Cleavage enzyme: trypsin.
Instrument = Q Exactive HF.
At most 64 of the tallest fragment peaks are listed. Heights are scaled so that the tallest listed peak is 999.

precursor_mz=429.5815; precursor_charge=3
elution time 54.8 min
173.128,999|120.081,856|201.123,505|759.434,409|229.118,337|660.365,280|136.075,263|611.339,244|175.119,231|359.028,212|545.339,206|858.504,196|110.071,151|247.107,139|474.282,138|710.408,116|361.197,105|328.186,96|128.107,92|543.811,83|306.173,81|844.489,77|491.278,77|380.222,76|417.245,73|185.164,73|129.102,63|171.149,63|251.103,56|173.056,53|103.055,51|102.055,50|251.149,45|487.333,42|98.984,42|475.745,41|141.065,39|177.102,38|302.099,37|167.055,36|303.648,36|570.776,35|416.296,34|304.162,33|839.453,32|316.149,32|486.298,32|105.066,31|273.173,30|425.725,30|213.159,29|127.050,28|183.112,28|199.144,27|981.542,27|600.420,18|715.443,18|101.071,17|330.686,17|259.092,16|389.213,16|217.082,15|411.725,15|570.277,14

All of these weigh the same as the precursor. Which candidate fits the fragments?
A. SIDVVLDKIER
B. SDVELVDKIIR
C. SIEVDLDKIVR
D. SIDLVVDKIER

Answer: D (SIDLVVDKIER).

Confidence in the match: firm, 99%
Fragment annotation: 102.055 -> imm(E); 171.149 -> internal VV-CO; 173.128 -> a2; 175.119 -> y1; 183.112 -> b2-H2O; 185.164 -> internal LV-CO; 199.144 -> internal VV; 201.123 -> b2; 213.159 -> internal LV; 229.118 -> internal ID; 273.173 -> y4^2; 304.162 -> y2; 316.149 -> b3; 328.186 -> internal DLV; 330.686 -> y5^2; 380.222 -> y6^2; 417.245 -> y3; 486.298 -> y8^2; 543.811 -> y9^2; 545.339 -> y4; 660.365 -> y5; 759.434 -> y6; 858.504 -> y7